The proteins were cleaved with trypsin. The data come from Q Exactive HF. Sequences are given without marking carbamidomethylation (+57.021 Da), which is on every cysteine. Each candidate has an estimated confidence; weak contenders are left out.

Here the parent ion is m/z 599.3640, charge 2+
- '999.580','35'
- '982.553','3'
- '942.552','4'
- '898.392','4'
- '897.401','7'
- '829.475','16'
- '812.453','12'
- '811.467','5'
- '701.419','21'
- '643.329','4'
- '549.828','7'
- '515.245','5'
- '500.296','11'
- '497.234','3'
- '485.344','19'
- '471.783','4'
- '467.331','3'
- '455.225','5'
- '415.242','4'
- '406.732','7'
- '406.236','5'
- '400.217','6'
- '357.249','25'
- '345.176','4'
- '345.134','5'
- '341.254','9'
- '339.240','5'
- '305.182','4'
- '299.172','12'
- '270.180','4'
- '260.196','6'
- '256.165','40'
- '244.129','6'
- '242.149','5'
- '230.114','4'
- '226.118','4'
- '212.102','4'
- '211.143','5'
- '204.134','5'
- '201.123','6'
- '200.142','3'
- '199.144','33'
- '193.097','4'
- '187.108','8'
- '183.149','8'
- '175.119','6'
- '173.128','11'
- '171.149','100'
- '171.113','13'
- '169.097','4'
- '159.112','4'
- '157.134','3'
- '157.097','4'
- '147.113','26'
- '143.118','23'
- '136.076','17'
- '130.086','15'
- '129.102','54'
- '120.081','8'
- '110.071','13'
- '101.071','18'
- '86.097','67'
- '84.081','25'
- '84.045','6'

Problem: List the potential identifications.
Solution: VVGLQTDKPLK (confidence 0.99)

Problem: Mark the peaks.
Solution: 84.05 (Imm-Q-NH3), 84.08 (Imm-K-NH3), 86.10 (Imm-L/I), 101.07 (Imm-Q), 129.10 (y1-H2O), 130.09 (y1-NH3), 143.12 (int. GL-CO), 147.11 (y1), 157.10 (int. VG), 171.11 (int. GL), 171.15 (a2), 183.15 (int. PL-CO), 199.14 (b2), 211.14 (int. PL), 212.10 (int. QT-H2O), 230.11 (int. QT), 242.15 (int. LQ), 244.13 (int. DK), 256.17 (b3), 260.20 (y2), 270.18 (int. VGL), 299.17 (int. GLQ), 339.24 (y3-H2O), 345.18 (int. TDK), 357.25 (y3), 400.22 (int. GLQT), 406.24 (y7-H2O^2+), 406.73 (y7-NH3^2+), 415.24 (y7^2+), 467.33 (y4-H2O), 471.78 (y8^2+), 485.34 (y4), 500.30 (y9^2+), 549.83 (y10^2+), 701.42 (y6), 811.47 (y7-H2O), 812.45 (y7-NH3), 829.48 (y7), 942.55 (y8), 982.55 (y9-NH3), 999.58 (y9)

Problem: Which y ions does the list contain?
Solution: y1, y2, y3, y4, y6, y7, y8, y9 and y10.

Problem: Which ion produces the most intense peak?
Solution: That's a2 at m/z 171.149, in other words the first 2 residues (VV), charge 1+, minus CO.